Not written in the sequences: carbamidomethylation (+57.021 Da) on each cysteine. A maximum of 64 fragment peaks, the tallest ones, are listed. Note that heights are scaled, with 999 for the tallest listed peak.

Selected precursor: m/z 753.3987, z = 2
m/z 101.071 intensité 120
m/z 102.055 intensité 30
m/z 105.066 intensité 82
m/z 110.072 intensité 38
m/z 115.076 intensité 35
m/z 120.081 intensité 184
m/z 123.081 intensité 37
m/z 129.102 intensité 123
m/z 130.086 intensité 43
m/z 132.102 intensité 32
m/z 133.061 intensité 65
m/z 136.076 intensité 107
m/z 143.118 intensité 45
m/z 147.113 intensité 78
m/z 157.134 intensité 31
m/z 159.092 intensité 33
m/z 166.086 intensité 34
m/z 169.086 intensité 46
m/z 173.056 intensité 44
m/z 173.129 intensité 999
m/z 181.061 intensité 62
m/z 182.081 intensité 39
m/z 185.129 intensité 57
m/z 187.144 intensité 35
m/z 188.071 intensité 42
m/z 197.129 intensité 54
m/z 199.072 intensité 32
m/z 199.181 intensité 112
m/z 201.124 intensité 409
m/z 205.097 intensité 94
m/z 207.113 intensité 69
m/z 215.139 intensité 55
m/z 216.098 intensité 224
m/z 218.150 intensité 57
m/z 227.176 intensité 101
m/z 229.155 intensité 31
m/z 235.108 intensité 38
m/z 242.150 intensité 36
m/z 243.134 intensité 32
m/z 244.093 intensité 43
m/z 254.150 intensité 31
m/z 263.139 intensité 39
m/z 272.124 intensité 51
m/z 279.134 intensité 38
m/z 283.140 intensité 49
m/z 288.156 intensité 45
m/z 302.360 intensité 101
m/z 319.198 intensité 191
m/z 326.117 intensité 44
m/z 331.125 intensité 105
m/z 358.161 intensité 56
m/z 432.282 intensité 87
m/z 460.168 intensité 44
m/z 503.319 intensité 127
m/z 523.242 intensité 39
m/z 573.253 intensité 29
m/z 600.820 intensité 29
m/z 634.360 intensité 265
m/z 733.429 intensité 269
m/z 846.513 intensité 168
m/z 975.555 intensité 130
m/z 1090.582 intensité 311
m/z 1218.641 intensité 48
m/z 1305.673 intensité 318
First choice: TVSQDELVMAITAK (99%)
Modified residues: none
Elemental formula: C64H112N16O23S
Calculated mass: 1504.7807 Da
Bonds covered: 12 of 13
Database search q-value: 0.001
Neutral mass: 1504.783 Da
Order not shown by the fragments: T1-V2
What each peak is: [(147.113, "y1 +K"), (218.150, "y2 +A"), (319.198, "y3 +T"), (432.282, "y4 +I"), (503.319, "y5 +A"), (634.360, "y6 +M"), (733.429, "y7 +V"), (846.513, "y8 +L"), (975.555, "y9 +E"), (1090.582, "y10 +D"), (1218.641, "y11 +Q"), (1305.673, "y12 +S"), (201.124, "b2 +TV"), (288.156, "b3 +S"), (129.102, "y1-H2O"), (130.086, "y1-NH3"), (600.820, "y11-H2O++"), (173.129, "a2"), (157.134, "internal AI-CO"), (185.129, "internal AI"), (187.144, "internal IT-CO"), (197.129, "internal IT-H2O"), (215.139, "internal IT"), (216.098, "internal SQ"), (243.134, "internal EL"), (244.093, "internal QD"), (331.125, "internal SQD"), (358.161, "internal DEL"), (460.168, "internal SQDE"), (101.071, "imm(Q)"), (102.055, "imm(E)")]

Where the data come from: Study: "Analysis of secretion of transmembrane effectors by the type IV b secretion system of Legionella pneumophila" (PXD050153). Sample source (organism): Legionella pneumophila. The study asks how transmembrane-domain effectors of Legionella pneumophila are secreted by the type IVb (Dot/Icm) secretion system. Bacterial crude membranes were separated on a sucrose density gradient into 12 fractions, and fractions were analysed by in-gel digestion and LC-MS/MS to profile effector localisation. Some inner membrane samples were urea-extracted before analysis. The peptides come from proteins digested with trypsin. Fragmentation by HCD; spectra measured on Q Exactive.